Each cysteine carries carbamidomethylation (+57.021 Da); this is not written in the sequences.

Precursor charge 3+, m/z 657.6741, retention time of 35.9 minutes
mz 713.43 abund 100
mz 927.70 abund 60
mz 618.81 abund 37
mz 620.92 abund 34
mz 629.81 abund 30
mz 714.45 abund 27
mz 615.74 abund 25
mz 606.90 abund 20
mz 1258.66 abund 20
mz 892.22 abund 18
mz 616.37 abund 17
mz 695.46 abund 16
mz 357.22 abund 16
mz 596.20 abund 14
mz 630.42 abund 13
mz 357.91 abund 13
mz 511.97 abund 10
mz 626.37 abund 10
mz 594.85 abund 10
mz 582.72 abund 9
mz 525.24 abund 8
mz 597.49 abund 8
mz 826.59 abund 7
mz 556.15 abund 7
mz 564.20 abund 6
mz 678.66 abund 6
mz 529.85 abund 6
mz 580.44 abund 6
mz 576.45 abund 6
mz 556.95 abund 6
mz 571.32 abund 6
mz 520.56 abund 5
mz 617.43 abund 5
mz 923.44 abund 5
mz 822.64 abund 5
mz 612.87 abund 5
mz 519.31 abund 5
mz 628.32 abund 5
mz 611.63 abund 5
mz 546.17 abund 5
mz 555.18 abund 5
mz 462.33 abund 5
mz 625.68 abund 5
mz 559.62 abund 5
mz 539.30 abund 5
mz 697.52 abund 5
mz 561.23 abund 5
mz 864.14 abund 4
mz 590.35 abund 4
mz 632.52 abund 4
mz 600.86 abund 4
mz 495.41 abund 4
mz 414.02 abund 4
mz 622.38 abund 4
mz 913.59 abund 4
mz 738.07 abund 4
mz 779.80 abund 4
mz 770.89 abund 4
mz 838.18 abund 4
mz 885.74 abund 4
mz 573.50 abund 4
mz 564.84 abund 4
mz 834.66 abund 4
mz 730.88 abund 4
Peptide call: AEKGPIVEM[Oxidation]SSIPPSKDAV (prob. 99%)
Mods: oxidation on M9 | Monoisotopic mass: 1970.0030 Da | Intensity explained: 57% | Bonds covered: 9 of 18 | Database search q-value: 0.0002 | Source protein: Solute carrier family 2, facilitated glucose transporter member 3 (SLC2A3, O62787) | Organism: Sus scrofa | Stretches of unproven order: A1-V7, E8-S10, S15-K16
Fragment ions: 357.22 y7++ | 519.31 y5 | 529.85 b10++ | 573.50 b11++ | 616.37 y6 | 617.43 y6 iso1 | 618.81 b18+++ | 620.92 b12-H2O++ | 629.81 b12++ | 695.46 b7 | 713.43 y7 | 714.45 y7 iso1 | 826.59 y8 | 834.66 b16++ | 892.22 b17++ | 913.59 y9 | 927.70 b18++ | 1258.66 b12

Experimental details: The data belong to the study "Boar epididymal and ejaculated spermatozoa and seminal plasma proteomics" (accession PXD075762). The biological material was derived from Sus scrofa domesticus. SDS protein extraction, SDS-PAGE (4-20%) cut into 20 bands, in-gel digestion, C18 zip-tip cleanup; nanoLC (PepMap C18 50 cm, 90 min gradient) on LTQ Orbitrap Velos, positive DDA top-20 CID. Sample conditions: strain: Pietrain; material: ejaculated spermatozoa; health: mature fertile; fraction: gel band 3; extract: SDS extraction, SDS-PAGE in-gel tryptic digest. Enzyme: trypsin. Acquired on LTQ Orbitrap Velos with CID. Fragment tolerance: 0.5 m/z.